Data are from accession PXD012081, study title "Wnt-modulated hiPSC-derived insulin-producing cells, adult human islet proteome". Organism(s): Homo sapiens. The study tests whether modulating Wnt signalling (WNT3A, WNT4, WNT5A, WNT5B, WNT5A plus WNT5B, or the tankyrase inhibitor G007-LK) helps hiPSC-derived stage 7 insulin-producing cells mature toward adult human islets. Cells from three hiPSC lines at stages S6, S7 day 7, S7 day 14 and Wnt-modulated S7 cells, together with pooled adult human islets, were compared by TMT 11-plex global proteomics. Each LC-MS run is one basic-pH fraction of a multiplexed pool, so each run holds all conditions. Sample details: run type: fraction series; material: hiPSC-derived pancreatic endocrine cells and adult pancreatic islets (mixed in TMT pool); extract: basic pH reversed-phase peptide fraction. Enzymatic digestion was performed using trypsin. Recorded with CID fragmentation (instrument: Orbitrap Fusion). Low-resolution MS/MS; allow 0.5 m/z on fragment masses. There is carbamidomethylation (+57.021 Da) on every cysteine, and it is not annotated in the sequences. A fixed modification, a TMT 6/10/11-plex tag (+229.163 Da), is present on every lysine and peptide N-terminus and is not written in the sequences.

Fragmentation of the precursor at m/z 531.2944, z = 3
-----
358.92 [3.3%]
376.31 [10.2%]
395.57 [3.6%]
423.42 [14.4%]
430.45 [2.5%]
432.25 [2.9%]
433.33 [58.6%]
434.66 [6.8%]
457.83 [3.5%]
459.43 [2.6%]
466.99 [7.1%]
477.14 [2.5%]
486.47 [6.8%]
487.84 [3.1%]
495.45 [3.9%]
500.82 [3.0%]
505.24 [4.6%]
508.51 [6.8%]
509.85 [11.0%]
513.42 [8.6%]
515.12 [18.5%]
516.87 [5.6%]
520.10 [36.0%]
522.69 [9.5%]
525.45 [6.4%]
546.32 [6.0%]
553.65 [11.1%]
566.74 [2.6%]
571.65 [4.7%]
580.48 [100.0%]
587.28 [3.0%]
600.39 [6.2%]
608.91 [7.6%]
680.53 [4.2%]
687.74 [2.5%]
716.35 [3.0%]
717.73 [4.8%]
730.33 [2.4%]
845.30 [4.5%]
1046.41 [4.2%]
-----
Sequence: TQQEESNLGK
Estimated confidence: confident
Mods: only the fixed ones | Theoretical neutral mass: 1590.8619 Da | Intensity explained: 56% | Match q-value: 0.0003 | From protein: Atrial natriuretic peptide receptor 3 (NPR3, P17342) | Stretches of unproven order: T1-Q3, S6-N7
Fragment matches:
376.31,y1+
423.42,b5++
433.33,y2+
515.12,b7-H2O++ or b7-NH3++
546.32,y3+
580.48,b8++
587.28,b3+
608.91,b9++
716.35,b4+
845.30,b5+
1046.41,b7+